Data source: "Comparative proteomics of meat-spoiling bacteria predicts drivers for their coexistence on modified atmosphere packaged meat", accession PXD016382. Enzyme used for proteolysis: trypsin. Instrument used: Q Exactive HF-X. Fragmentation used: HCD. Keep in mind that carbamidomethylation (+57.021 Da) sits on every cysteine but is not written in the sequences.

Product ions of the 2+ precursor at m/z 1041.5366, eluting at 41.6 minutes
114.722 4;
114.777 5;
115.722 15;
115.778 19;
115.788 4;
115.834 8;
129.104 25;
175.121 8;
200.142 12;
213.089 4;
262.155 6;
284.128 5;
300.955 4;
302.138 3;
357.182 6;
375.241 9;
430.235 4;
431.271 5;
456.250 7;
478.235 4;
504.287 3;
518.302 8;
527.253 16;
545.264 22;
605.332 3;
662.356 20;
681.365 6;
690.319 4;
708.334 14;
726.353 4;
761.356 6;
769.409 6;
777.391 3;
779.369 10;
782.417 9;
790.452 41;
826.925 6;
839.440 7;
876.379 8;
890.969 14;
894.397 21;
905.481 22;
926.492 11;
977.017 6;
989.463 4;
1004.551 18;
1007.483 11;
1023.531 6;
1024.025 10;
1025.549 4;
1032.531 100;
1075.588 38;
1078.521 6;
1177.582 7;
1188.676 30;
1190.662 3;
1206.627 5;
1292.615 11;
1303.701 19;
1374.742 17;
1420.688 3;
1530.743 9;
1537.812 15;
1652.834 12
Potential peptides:
#1 ETAKDYADIAVDKGTEISR: 99%
Mods: none | Molecular formula: C88H144N24O34 | Explained intensity: 76% | Backbone bonds with an ion: 18 of 18 | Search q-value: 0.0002
Labelled peaks:
114.722 4 "none";
114.777 5 "none";
115.722 15 "none";
115.778 19 "none";
115.788 4 "none";
115.834 8 "none";
129.104 25 "none";
175.121 8 "y1";
200.142 12 "internal AK";
213.089 4 "b2-H2O";
262.155 6 "y2";
284.128 5 "b3-H2O";
300.955 4 "none";
302.138 3 "b3";
357.182 6 "none";
375.241 9 "y3";
430.235 4 "b4";
431.271 5 "none";
456.250 7 "none";
478.235 4 "internal AKDY";
504.287 3 "y4";
518.302 8 "none";
527.253 16 "b5-H2O";
545.264 22 "b5";
605.332 3 "y5";
662.356 20 "y6";
681.365 6 "none";
690.319 4 "b6-H2O";
708.334 14 "b6";
726.353 4 "none";
761.356 6 "b7-H2O";
769.409 6 "y14^2";
777.391 3 "none";
779.369 10 "b7";
782.417 9 "none";
790.452 41 "y7";
826.925 6 "y15^2";
839.440 7 "none";
876.379 8 "b8-H2O";
890.969 14 "y16^2";
894.397 21 "b8";
905.481 22 "y8";
926.492 11 "y17^2";
977.017 6 "y18^2";
989.463 4 "b9-H2O";
1004.551 18 "y9";
1007.483 11 "b9";
1023.531 6 "none";
1024.025 10 "none";
1025.549 4 "none";
1032.531 100 "p-H2O^2";
1075.588 38 "y10";
1078.521 6 "b10";
1177.582 7 "b11";
1188.676 30 "y11";
1190.662 3 "none";
1206.627 5 "none";
1292.615 11 "b12";
1303.701 19 "y12";
1374.742 17 "y13";
1420.688 3 "none";
1530.743 9 "none";
1537.812 15 "y14";
1652.834 12 "y15"